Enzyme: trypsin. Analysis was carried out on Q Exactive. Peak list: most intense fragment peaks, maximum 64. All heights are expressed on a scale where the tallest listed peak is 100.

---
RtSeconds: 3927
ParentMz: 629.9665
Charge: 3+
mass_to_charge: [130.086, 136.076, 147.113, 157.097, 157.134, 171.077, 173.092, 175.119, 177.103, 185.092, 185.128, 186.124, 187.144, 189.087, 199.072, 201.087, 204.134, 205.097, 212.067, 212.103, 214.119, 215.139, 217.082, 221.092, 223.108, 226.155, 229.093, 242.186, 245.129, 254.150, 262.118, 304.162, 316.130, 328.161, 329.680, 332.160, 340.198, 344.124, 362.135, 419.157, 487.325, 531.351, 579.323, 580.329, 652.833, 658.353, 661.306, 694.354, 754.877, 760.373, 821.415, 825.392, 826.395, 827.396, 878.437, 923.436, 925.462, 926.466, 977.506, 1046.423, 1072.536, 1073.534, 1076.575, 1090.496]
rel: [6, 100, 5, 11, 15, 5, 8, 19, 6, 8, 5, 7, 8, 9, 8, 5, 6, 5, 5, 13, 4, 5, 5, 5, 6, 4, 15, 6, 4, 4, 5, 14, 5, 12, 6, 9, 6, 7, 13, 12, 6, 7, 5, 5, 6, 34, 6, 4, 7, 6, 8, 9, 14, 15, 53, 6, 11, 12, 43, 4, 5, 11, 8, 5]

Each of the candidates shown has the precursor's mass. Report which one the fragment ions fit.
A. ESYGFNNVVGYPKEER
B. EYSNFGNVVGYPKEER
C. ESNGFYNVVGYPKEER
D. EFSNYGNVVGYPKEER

A, sequence ESYGFNNVVGYPKEER.

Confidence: confident, 99%
Peak labels:
  136.076 imm(Y)
  157.097 VG internal
  175.119 y1
  177.103 GF-CO internal
  186.124 NV-CO internal
  189.087 a2
  199.072 b2-H2O
  205.097 GF internal
  214.119 NV internal
  217.082 b2
  221.092 YG internal
  226.155 PK internal
  229.093 NN internal
  262.118 FN internal
  304.162 y2
  328.161 NNV internal
  329.680 y5(2+)
  362.135 b3-H2O
  419.157 b4-H2O
  652.833 y11(2+)
  658.353 y5
  754.877 y13(2+)
  821.415 y6
  878.437 y7
  977.506 y8
  1076.575 y9